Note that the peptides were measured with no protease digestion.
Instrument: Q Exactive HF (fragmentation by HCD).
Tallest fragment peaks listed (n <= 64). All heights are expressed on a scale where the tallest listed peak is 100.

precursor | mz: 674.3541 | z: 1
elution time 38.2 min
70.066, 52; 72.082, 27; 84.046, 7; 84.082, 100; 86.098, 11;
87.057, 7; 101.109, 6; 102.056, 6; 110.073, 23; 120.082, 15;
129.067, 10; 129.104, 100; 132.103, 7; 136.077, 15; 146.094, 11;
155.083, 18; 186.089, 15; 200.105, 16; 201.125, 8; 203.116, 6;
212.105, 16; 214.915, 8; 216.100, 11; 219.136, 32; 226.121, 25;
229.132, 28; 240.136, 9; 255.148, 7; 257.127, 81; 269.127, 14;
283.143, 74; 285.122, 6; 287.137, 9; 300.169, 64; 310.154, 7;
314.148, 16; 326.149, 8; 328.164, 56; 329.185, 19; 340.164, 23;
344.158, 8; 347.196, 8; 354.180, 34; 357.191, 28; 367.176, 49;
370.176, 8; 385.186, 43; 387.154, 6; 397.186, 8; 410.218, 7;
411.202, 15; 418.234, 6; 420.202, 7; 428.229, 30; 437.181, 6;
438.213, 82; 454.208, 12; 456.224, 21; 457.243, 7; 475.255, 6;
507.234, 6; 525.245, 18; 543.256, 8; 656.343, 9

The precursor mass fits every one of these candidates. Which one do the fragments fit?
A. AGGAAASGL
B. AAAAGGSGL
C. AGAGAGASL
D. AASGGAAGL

Answer: C, AGAGAGASL.

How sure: 0.98
Annotated peaks: 132.10 (y1) | 219.14 (y2) | 347.20 (y4) | 418.23 (y5) | 475.26 (y6) | 129.07 (b2) | 200.11 (b3) | 257.13 (b4) | 328.16 (b5) | 385.19 (b6) | 456.22 (b7) | 543.26 (b8) | 201.13 (y2-18) | 329.19 (y4-18) | 457.24 (y6-18) | 310.15 (b5-18) | 367.18 (b6-18) | 438.21 (b7-18) | 525.25 (b8-18) | 229.13 (a4) | 300.17 (a5) | 357.19 (a6) | 428.23 (a7) | 656.34 (p-18) | 186.09 (int GAG) | 216.10 (int GAS) | 287.14 (int AGAS) | 86.10 (imm. L/I)